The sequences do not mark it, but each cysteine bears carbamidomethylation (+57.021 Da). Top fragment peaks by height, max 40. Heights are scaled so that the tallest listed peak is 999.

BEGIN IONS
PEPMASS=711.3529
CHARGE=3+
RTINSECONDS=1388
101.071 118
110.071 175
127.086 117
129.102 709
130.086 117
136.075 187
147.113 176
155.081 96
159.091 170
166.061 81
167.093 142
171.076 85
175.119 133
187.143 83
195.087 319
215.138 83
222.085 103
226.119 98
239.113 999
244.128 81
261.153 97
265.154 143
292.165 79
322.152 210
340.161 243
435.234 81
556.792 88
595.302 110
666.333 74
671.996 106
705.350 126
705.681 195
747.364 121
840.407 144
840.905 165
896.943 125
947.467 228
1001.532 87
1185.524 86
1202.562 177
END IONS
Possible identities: {"THTIWYKPVREDEESNK": "90%"}
Modified residues: none | Formula: C94H142N26O31 | Backbone bonds with an ion: 7 of 16 | Protein match: E3 ubiquitin-protein ligase TRIP12 (TRIP12, Q14669) | Protein positions: 1393-1409 | Taxon: Homo sapiens
Fragment ions:
* 147.113 = y1 +K
* 261.153 = y2 +N
* 1202.562 = y10
* 747.364 = y12 2+ +YK
* 840.407 = y13 2+ +W
* 896.943 = y14 2+ +I
* 947.467 = y15 2+ +T
* 239.113 = b2 +TH
* 340.161 = b3 +T
* 129.102 = y1-H2O
* 130.086 = y1-NH3
* 244.128 = y2-NH3
* 322.152 = b3-H2O
* 435.234 = b4-H2O
* 705.350 = prec-H2O 3+
* 705.681 = prec-NH3 3+
* 187.143 = TI-CO internal
* 215.138 = TI internal
* 292.165 = YK internal
* 110.071 = imm(H)
* 136.075 = imm(Y)
* 159.091 = imm(W)
* 840.905 = y13 2+ M+1

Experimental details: The sample analysed here came from Homo sapiens. Experimental condition: run type: fraction series; strain: MHCC97H; material: cells; health: hepatocellular carcinoma; method: Q Exactive, data-dependent LC-MS/MS. These are HCD spectra.